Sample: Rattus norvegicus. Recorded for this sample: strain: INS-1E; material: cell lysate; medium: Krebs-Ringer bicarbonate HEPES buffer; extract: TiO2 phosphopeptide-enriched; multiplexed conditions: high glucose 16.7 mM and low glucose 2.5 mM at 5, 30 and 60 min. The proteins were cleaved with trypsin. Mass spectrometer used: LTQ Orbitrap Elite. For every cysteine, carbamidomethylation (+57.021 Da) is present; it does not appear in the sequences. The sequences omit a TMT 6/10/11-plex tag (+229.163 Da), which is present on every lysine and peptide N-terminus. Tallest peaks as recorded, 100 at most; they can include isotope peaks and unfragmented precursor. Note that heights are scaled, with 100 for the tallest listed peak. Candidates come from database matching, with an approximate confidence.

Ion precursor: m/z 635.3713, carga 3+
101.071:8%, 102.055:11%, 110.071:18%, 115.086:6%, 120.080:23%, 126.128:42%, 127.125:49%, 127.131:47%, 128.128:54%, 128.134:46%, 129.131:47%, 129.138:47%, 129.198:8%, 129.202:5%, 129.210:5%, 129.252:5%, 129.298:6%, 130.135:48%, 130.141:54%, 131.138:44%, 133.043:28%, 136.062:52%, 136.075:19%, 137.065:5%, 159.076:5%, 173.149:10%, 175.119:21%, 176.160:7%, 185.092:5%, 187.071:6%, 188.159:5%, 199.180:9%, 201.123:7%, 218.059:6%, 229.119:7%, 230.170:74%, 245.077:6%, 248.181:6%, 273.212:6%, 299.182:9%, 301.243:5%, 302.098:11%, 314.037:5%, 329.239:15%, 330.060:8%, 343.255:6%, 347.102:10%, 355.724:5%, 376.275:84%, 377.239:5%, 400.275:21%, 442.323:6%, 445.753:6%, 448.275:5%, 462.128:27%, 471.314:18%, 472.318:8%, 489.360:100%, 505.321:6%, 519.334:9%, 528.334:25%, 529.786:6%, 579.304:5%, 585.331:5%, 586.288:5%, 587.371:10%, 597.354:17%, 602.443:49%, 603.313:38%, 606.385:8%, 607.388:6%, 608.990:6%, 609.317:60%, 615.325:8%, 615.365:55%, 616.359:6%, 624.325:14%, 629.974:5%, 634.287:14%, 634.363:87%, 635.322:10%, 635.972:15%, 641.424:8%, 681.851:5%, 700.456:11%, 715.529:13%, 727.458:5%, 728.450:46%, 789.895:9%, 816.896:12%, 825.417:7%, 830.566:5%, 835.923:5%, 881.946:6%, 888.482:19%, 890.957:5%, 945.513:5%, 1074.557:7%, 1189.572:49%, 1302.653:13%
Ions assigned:
376.275	y1
489.360	y2
602.443	y3
715.529	y4
329.239	b1
400.275	b2
528.334	b3
615.365	b4
728.450	b5
888.482	b6
1189.572	b9
1302.653	b10
597.354	b4-18
301.243	a1
587.371	a4
700.456	a5
302.098	internal GED
347.102	internal CGE
462.128	internal CGED
101.071	imm. Q
102.055	imm. E
133.043	imm. C(cam)
230.170	intact tag
126.128	reporter
127.125	reporter
127.131	reporter
128.128	reporter
128.134	reporter
129.131	reporter
129.138	reporter
130.135	reporter
130.141	reporter
131.138	reporter
Top candidate: VAQSLCGEDLIIK
ID confidence: 0.99
Modified residues: only the fixed ones; Calculated mass: 1903.0854 Da; Intensity explained: 62%; Bond coverage: 10 of 12; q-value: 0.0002; Source protein: TAR DNA-binding protein 43 (Tardbp, A0A8I6GLU8); Measured neutral mass: 1903.092 Da; Residues whose order the peaks leave open: G7-D9